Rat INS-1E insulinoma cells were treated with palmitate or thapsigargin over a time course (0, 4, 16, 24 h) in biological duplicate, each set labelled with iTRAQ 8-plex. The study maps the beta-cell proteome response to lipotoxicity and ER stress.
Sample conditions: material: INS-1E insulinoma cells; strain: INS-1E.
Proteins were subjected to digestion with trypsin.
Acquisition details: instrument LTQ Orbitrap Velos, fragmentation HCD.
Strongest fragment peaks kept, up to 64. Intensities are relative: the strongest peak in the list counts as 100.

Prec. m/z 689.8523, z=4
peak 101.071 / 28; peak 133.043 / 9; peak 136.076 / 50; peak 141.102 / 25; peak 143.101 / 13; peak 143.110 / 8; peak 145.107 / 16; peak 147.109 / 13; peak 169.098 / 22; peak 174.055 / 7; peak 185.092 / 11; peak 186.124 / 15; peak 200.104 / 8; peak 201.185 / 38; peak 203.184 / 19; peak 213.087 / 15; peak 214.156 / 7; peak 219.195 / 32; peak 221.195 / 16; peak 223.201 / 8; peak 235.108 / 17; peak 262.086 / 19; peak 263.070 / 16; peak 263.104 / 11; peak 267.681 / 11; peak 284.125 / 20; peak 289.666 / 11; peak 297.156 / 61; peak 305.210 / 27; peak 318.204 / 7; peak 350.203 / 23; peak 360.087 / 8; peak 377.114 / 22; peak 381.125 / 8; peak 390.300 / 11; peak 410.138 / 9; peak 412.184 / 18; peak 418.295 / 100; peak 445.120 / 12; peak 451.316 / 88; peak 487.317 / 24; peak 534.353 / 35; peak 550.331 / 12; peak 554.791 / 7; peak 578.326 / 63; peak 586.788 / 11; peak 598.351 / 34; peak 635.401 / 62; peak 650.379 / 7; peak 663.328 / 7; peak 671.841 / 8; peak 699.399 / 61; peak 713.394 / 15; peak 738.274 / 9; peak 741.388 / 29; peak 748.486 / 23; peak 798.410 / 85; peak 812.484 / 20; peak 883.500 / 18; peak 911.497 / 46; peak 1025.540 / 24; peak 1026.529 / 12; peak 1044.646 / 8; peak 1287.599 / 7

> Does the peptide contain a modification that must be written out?
Yes, specifically an iTRAQ 8-plex tag on the N-terminus, carbamidomethylation on C2, oxidation on M7, oxidation on M17 and an iTRAQ 8-plex tag on K18.

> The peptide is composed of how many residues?
18 residues.

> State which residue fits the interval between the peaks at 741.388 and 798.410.
They sit 57.022 apart, and that matches glycine (G) (residue mass 57.021).

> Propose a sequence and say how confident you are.
(itraq8)-LC(cam)YGLNM(ox)DFVDPAQITM(ox)K(itraq8) (0.99)

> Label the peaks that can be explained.
101.071: imm Q | 133.043: imm C(cam) | 136.076: imm Y | 141.102: int. PA-CO | 169.098: int. PA | 185.092: int. DP-CO | 200.104: int. AQ | 213.087: int. DP | 235.108: int. DF-CO | 262.086: int. NM(ox) | 263.070: int. M(ox)D | 263.104: int. DF | 284.125: int. DPA | 297.156: int. PAQ | 305.210: whole tag | 318.204: y3-CH4SO++ | 350.203: y3++ | 377.114: int. NM(ox)D | 381.125: int. C(cam)YG | 390.300: a1 | 410.138: int. M(ox)DF | 412.184: int. DPAQ | 418.295: b1 | 451.316: y1 | 534.353: y2-CH4SO | 550.331: a2 | 578.326: b2 | 598.351: y2 | 635.401: y3-CH4SO | 699.399: y3 | 713.394: a3 | 741.388: b3 | 748.486: y4-CH4SO | 798.410: b4 | 812.484: y4 | 883.500: a5 | 911.497: b5 | 1025.540: b6 | 1026.529: b6 iso1 | 1044.646: y7-CH4SO | 1287.599: b8